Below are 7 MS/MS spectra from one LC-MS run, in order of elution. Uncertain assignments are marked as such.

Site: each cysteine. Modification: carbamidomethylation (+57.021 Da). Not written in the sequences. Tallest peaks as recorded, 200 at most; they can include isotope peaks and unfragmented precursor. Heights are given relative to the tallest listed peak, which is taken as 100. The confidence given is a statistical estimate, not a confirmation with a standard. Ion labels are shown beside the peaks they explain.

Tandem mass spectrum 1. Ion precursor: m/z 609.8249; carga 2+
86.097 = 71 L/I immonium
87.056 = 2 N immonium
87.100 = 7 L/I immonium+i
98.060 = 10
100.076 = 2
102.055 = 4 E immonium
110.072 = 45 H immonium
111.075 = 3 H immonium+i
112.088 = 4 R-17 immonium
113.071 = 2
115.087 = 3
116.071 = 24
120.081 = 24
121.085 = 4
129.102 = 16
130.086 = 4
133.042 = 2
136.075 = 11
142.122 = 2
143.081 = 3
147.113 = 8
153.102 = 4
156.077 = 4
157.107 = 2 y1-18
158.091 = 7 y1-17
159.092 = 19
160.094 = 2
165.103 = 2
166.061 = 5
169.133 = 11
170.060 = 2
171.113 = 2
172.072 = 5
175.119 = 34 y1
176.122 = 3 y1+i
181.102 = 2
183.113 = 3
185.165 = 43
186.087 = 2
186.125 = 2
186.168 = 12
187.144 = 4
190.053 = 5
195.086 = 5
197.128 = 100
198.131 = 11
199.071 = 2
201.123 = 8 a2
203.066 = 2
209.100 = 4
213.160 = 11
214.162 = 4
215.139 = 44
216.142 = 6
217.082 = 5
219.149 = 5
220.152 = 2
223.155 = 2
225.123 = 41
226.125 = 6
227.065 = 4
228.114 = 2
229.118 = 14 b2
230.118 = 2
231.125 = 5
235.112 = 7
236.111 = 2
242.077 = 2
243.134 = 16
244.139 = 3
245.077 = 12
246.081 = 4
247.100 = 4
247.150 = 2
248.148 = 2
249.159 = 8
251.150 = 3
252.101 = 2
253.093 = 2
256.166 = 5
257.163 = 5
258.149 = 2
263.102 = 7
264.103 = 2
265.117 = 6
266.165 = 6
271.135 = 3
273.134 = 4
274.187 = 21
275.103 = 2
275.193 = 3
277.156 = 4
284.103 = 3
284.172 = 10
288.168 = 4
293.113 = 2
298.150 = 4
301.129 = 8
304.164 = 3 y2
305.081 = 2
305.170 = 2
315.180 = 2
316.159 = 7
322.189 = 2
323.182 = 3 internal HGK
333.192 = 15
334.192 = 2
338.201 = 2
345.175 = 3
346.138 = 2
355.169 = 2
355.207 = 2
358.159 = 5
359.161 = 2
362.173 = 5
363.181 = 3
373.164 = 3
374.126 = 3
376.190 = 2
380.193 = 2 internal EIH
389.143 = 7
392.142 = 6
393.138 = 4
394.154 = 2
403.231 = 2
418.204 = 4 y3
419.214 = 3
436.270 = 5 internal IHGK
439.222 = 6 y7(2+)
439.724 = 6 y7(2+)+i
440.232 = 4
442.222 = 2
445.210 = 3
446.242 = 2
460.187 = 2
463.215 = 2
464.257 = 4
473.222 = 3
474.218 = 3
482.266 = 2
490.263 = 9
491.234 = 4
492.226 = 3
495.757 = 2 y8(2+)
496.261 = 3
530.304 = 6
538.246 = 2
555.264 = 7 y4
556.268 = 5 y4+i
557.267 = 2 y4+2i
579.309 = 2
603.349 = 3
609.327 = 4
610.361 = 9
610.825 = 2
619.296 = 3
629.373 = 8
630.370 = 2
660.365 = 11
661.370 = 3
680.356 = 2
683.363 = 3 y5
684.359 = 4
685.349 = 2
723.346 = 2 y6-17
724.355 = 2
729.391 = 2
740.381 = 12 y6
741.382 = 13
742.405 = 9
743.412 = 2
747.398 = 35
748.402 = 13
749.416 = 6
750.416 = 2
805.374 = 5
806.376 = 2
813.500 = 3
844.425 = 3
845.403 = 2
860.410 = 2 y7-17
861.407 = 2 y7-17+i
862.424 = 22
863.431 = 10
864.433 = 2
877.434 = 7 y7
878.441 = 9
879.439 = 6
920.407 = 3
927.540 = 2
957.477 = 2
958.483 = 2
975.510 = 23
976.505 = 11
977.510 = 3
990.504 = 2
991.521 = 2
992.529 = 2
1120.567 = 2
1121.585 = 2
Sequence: VEIHGKHNER [0.90]
Mass error: +7.2 ppm
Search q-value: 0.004
Peptide ends: one end was not made by the enzyme

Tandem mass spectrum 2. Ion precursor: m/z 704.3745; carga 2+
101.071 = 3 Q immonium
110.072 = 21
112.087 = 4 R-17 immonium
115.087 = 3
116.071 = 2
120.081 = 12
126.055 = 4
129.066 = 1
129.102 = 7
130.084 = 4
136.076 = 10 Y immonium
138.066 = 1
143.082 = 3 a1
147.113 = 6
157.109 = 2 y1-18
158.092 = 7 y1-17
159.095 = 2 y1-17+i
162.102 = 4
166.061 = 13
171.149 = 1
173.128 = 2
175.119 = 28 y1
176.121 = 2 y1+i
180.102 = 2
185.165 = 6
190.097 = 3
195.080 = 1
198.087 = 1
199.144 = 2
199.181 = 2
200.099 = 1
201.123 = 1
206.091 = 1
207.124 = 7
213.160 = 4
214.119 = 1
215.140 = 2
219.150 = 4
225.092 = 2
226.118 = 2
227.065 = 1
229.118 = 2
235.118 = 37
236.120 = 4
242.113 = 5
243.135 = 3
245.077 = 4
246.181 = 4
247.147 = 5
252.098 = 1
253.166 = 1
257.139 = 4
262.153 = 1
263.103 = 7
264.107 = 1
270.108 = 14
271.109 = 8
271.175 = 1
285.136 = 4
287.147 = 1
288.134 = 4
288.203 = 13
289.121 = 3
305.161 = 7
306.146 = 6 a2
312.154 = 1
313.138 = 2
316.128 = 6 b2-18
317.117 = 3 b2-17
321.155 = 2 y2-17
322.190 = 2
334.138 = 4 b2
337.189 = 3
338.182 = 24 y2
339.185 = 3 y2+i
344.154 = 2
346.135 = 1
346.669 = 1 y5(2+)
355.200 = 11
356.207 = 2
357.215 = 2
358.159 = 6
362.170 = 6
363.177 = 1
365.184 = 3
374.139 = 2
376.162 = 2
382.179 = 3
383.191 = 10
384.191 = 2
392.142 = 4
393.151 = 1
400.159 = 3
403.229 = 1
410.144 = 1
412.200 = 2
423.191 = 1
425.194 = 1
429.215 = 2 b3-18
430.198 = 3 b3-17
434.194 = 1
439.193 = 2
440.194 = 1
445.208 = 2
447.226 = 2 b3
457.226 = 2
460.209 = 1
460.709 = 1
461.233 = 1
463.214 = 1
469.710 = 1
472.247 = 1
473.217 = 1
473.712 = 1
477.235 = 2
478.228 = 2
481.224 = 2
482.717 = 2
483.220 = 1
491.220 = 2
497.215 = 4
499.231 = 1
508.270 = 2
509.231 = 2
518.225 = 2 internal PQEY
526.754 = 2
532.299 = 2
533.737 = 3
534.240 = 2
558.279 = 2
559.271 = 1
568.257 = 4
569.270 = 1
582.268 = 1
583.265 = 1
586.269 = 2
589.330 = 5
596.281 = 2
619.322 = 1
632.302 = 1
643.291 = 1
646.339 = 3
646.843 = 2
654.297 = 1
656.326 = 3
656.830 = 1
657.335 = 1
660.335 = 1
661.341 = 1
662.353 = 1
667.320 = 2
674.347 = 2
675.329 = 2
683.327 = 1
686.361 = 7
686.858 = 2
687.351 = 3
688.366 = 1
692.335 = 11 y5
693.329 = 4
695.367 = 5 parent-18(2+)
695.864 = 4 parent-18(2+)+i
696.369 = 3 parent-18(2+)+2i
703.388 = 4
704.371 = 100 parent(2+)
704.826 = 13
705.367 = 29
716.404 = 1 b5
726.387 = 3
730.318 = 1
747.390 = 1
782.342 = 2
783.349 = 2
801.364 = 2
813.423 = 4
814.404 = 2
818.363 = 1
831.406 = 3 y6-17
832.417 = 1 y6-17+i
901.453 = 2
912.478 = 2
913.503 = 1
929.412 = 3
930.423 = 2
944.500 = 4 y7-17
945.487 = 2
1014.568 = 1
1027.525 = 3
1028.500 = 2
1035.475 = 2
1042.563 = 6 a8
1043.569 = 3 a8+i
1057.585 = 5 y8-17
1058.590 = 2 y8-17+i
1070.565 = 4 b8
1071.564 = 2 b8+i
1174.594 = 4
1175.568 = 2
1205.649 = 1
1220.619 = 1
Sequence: [Acetyl]-QYLLRPQEYR [0.65]

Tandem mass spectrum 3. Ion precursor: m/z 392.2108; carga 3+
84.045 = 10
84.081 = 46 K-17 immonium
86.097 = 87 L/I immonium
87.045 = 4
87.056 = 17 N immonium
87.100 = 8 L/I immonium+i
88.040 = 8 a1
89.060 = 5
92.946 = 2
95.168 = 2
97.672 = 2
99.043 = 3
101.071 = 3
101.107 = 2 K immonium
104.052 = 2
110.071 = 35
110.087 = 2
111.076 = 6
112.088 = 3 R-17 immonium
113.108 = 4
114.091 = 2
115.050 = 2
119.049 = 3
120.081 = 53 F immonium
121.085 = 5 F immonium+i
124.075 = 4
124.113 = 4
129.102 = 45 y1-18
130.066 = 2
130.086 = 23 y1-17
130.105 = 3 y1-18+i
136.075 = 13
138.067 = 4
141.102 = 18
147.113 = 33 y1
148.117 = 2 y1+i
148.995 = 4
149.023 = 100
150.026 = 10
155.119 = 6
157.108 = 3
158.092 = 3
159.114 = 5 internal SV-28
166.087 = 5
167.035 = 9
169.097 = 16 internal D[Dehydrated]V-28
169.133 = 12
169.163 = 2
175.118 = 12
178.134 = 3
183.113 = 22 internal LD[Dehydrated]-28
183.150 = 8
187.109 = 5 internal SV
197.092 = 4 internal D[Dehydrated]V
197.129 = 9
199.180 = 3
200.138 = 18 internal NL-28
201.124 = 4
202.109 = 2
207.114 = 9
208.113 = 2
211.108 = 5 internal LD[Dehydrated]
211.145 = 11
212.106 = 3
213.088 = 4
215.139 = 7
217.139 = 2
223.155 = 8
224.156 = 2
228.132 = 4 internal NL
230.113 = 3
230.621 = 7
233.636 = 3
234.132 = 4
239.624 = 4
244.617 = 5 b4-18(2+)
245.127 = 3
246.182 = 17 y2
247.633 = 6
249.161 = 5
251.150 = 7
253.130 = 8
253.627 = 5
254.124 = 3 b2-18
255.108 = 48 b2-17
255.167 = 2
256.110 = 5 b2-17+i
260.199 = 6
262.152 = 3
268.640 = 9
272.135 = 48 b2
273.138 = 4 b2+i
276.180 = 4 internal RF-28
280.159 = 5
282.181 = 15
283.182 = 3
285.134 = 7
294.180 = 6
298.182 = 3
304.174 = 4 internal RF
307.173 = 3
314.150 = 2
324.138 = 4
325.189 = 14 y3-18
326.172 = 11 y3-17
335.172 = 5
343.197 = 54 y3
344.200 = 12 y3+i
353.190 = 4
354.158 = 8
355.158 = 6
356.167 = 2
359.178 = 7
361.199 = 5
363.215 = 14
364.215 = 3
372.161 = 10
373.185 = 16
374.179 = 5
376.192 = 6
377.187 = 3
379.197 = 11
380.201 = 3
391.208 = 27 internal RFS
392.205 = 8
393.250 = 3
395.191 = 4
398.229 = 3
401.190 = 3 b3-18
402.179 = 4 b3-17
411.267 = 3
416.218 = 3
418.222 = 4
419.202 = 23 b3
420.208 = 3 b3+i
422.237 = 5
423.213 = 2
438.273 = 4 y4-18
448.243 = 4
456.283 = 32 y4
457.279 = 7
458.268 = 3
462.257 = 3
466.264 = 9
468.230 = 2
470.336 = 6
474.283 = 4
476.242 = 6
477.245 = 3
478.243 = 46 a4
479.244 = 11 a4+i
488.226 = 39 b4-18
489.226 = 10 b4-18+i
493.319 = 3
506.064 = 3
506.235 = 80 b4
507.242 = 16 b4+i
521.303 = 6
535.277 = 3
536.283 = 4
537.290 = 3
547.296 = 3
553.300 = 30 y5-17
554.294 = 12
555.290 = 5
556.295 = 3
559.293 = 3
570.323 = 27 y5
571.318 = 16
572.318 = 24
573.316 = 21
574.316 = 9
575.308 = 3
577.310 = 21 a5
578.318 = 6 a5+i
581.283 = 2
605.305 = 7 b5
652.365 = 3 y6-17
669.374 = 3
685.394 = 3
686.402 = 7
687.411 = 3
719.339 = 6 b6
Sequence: DRFSVNLD[Dehydrated]VK [0.90]
Mass error: -3.1 ppm
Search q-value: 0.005

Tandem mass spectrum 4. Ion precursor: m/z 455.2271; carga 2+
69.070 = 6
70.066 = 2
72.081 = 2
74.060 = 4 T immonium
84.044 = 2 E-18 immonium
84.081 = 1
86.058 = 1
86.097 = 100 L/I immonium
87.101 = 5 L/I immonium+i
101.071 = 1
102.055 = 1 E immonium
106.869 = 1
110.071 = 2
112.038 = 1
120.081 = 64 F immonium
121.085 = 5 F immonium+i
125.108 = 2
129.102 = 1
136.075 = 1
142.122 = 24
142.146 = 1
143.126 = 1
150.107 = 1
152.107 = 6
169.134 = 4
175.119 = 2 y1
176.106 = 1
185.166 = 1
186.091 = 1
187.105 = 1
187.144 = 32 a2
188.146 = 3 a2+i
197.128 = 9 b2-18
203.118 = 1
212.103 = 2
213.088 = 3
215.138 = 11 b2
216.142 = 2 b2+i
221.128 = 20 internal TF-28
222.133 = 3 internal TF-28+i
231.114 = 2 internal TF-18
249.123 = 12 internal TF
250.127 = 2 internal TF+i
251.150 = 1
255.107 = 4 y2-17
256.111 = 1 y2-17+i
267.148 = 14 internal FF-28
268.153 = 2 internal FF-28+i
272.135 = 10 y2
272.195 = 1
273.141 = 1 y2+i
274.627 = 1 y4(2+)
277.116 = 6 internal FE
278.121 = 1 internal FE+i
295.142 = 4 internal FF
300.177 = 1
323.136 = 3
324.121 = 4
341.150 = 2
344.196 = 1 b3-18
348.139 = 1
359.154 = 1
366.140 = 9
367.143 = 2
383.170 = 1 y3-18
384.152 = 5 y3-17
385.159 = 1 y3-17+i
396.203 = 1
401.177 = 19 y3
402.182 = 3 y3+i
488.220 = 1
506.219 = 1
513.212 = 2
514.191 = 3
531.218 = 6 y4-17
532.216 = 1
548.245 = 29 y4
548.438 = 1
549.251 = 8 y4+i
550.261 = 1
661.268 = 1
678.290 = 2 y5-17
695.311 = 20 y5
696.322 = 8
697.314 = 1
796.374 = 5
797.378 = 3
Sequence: ITFFED[Dehydrated]R [0.90]
Mass error: +0.5 ppm
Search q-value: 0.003

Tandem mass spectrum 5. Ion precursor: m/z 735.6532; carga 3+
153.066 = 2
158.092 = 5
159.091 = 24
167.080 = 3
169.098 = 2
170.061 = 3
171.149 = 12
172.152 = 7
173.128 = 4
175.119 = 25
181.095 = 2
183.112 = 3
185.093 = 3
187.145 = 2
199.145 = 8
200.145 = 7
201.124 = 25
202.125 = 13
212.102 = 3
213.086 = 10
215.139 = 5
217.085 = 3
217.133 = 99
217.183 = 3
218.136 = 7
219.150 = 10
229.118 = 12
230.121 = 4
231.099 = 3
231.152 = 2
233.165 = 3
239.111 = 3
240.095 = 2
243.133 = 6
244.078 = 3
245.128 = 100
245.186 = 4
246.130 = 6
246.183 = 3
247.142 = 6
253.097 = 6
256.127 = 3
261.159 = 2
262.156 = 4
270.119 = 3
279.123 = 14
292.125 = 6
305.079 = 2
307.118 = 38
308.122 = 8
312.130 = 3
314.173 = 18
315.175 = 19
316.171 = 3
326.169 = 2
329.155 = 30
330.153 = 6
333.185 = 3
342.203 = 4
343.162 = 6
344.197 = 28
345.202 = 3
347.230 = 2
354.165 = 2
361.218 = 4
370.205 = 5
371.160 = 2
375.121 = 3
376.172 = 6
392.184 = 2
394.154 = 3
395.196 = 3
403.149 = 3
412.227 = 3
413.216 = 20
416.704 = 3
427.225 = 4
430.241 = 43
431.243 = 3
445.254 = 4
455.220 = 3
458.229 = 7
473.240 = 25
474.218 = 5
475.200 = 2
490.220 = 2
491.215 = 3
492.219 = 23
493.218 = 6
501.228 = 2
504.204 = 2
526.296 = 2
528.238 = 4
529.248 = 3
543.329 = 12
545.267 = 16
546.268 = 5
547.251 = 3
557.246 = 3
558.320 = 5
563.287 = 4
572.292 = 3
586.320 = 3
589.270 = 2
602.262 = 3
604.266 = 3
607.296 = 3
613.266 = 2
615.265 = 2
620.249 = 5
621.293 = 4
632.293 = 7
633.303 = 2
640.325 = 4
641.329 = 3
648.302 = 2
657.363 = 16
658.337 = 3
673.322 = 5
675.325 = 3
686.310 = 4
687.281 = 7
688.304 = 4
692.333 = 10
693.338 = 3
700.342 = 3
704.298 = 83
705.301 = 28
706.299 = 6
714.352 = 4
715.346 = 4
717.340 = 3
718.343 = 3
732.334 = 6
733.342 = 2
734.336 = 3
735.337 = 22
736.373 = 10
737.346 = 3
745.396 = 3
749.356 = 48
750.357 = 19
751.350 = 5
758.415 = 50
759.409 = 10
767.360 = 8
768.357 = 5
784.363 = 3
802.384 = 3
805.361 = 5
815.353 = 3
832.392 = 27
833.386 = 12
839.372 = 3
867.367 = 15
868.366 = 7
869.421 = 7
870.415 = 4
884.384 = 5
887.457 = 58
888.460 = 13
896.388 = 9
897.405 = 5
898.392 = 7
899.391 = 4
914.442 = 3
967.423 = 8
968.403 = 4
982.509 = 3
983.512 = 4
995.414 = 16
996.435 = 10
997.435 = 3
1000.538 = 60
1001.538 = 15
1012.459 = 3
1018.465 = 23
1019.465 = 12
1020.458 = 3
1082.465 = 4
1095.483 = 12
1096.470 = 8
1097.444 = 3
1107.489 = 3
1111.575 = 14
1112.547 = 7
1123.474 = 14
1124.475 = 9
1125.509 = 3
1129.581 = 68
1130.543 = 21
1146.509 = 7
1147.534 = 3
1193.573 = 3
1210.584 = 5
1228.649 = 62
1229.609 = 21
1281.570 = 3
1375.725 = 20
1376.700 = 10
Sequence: none found

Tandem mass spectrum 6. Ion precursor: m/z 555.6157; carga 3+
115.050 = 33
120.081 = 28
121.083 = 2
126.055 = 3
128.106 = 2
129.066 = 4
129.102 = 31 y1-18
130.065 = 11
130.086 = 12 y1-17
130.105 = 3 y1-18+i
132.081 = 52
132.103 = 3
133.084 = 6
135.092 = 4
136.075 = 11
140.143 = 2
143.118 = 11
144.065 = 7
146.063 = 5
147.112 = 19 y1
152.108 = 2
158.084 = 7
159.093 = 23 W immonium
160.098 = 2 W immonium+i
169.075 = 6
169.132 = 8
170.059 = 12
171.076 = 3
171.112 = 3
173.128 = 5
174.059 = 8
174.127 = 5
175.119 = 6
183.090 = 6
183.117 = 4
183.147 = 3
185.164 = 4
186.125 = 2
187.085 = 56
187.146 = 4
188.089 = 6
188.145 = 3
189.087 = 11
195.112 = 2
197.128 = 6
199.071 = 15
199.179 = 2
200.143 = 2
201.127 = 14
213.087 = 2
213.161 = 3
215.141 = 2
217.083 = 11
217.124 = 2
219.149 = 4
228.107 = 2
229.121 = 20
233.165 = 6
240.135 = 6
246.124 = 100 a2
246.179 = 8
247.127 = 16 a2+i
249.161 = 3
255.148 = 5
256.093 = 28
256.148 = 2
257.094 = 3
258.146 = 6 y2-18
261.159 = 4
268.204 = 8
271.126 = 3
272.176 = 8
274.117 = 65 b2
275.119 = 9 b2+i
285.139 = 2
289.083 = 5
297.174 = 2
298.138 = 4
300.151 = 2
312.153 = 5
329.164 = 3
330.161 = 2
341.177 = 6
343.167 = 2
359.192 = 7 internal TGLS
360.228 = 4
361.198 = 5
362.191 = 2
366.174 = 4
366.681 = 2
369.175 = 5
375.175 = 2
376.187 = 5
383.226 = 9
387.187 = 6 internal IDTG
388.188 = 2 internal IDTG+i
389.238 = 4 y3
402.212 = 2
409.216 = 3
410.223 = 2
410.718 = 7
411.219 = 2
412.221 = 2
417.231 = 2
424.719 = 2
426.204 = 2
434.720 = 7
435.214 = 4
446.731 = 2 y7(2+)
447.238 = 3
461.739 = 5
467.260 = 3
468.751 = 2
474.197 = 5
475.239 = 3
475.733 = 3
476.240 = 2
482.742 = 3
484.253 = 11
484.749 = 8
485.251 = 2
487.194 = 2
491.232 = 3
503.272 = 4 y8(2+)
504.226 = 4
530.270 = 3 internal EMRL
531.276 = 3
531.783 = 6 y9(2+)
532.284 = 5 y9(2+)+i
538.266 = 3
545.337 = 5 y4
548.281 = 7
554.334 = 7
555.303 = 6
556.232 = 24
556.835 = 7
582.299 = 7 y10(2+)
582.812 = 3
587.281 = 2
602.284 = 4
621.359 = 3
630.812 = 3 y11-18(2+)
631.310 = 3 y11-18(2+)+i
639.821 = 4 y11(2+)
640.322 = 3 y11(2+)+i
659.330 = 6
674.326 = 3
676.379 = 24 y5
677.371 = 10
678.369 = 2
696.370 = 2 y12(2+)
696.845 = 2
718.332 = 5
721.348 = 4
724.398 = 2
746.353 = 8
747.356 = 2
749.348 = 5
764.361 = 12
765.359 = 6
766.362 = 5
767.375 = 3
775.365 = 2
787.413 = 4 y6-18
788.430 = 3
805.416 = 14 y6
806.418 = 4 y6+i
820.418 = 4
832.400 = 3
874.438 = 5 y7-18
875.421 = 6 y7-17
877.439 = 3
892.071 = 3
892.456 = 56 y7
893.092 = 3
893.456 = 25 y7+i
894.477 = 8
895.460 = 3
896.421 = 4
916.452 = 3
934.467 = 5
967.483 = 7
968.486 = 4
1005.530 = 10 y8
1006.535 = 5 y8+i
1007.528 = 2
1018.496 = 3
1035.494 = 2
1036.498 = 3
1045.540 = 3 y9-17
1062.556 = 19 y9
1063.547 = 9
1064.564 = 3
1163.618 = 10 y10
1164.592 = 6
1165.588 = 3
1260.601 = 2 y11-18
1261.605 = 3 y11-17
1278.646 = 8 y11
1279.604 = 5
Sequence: SWIDTGLSEMRLEK [0.99]
Mass error: +0.8 ppm
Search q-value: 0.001
Peptide ends: one end was not made by the enzyme

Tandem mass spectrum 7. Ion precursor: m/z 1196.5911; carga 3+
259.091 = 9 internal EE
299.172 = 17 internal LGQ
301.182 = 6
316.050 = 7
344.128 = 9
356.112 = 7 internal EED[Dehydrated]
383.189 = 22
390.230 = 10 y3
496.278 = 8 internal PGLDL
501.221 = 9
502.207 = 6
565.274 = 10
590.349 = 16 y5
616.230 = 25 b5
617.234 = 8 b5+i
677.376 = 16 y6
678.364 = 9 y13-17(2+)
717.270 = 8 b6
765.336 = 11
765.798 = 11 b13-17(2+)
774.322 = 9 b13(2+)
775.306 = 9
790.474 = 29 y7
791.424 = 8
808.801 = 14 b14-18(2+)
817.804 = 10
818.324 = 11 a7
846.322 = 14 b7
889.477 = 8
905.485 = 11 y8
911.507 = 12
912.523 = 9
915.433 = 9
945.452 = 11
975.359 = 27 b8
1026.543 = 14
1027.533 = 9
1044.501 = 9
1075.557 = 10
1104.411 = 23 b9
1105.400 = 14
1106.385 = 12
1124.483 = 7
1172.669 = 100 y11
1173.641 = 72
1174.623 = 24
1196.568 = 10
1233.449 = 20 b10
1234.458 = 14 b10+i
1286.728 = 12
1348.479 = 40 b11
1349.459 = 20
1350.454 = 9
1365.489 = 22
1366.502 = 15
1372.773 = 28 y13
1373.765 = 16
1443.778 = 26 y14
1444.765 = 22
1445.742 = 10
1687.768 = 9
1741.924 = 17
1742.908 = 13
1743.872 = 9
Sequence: M[Oxidation]IEED[Dehydrated]TEEEEDKASVLGQLASLPGLDLSSLKDK [0.15]; or M[Oxidation]IE[Dehydrated]EDTEEEEDKASVLGQLASLPGLDLSSLKDK [0.10]; or M[Oxidation]IEE[Dehydrated]DTEEEEDKASVLGQLASLPGLDLSSLKDK [0.10]
Positional isomers that this scan does not fully resolve.

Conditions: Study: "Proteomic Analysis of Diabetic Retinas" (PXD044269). The biological source of the sample is Mus musculus. Experimental condition: strain: C57BL/6J; material: retina; extract: global proteome (no glycan enrichment). The peptides come from proteins digested with trypsin. Setup: LTQ Orbitrap Velos, HCD.